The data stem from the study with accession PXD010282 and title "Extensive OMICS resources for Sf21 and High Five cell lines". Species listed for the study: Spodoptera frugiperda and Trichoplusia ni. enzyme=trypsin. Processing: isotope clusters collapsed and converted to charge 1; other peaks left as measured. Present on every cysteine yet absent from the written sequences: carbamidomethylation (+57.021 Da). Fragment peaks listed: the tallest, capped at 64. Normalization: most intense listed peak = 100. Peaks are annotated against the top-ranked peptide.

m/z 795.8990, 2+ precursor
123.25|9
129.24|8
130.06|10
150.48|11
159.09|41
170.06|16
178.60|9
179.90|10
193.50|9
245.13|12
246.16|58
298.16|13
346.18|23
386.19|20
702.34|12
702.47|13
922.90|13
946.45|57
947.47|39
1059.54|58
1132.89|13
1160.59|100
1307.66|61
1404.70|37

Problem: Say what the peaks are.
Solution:
- y10, 1160.59
- y11, 1307.66
- y9, 1059.54
- y2, 246.16
- y8, 946.45
- imm W, 159.09
- y12, 1404.70
- int. PFT, 346.18

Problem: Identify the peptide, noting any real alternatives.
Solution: WPFTLSEQQLDAR, probability 99%

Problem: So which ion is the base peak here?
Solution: Peak at m/z 1160.59, assigned y10: the last 10 residues (TLSEQQLDAR), charge 1+.